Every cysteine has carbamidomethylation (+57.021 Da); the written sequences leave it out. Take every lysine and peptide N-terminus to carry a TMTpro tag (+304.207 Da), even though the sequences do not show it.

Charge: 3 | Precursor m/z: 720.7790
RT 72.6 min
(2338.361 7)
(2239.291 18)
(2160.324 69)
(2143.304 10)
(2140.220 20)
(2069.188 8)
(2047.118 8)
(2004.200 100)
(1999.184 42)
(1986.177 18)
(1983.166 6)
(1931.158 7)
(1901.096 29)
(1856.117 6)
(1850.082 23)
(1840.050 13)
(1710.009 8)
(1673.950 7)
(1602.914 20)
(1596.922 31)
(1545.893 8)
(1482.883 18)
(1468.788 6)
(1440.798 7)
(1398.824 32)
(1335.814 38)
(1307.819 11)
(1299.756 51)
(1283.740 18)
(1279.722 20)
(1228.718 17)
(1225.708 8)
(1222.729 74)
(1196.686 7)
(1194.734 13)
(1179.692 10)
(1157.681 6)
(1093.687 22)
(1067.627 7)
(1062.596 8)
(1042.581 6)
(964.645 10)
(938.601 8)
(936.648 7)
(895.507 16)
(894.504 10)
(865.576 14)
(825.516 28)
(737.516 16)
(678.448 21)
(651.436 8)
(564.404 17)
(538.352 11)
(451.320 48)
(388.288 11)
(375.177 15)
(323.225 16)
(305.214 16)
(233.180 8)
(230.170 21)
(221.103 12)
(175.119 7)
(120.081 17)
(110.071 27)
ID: KQVEEIFNLK (confident)
Elemental formula: C81[13C]21H169N17[15N]6O26
Monoisotopic mass: 2159.3136 Da
Intensity explained: 41%
Backbone bonds with an ion: 9 of 9
Protein match: General transcription factor II-I (Gtf2i, Q5U2Y1)
Residues: 554-563
Species: Rattus norvegicus
Observed mass: 2159.315 Da
Explained peaks: 120.081 imm F | 305.214 whole tag | 451.320 y1 | 564.404 y2 | 678.448 y3 | 737.516 b1 | 825.516 y4 | 865.576 b2 | 936.648 a3 | 938.601 y5 | 964.645 b3 | 1093.687 b4 | 1194.734 a5 | 1196.686 y7 | 1222.729 b5 | 1307.819 a6 | 1335.814 b6 | 1482.883 b7 | 1596.922 b8 | 1710.009 b9 | 2160.324 precursor

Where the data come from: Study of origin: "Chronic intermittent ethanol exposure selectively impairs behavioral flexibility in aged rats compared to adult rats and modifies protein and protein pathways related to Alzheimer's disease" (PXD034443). Material from Rattus norvegicus was analysed. Recorded for this sample: material: hippocampus; time: young adult (8 weeks old at start); tmt mix: ethanol gavage and water gavage rats; fraction: 13. The protease here was trypsin. Instrument = Q Exactive HF.